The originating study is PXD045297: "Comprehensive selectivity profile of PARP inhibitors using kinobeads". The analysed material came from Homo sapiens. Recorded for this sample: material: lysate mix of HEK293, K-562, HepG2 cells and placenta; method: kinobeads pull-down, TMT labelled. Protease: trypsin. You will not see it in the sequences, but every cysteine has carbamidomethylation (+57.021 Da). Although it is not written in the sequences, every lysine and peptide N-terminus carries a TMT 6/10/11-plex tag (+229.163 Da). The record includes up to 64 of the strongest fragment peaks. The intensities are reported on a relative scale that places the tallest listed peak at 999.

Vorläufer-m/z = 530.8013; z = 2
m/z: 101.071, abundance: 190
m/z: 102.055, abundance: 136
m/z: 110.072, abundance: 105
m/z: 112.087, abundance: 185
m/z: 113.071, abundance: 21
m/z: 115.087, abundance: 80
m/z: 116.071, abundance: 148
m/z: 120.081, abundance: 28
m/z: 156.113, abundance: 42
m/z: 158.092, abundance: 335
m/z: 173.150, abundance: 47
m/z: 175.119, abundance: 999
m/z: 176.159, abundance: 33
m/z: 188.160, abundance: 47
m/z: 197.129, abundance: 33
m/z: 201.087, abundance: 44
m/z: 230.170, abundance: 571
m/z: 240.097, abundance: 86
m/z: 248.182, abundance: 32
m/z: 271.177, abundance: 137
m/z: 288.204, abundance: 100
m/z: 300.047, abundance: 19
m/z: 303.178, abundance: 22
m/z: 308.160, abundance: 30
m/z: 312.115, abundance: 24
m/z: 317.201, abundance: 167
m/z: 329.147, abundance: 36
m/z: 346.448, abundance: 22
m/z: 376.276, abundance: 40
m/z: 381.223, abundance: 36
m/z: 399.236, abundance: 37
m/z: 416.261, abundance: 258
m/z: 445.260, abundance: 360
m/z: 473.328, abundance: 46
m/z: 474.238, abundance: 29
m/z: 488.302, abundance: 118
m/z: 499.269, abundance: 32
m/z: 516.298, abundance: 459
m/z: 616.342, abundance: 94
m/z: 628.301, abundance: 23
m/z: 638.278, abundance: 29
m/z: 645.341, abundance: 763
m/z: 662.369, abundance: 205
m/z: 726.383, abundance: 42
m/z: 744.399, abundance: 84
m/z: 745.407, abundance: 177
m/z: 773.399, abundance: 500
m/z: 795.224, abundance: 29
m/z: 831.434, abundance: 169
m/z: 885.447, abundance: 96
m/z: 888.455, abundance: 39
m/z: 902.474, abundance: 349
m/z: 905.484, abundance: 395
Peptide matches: {"SQAEQLR": "98%"}
Theoretical neutral mass: 1059.5876 Da
Error: +0.5 ppm
Explained intensity: 72%
Cleavages seen: 6 of 6
Protein's organism: Homo sapiens
Order taken from the database: none
Peak labels: 101.071 imm Q; 102.055 imm E; 112.087 imm R-NH3; 158.092 y1-NH3+; 175.119 y1+; 201.087 int AE; 230.170 intact tag; 271.177 y2-NH3+; 288.204 y2+; 317.201 b1+; 329.147 int QAE; 399.236 y3-NH3+; 416.261 y3+; 445.260 b2+; 488.302 a3+; 499.269 b3-NH3+; 516.298 b3+; 616.342 y5+; 645.341 b4+; 726.383 y6-H2O+; 744.399 y6+; 745.407 a5+; 773.399 b5+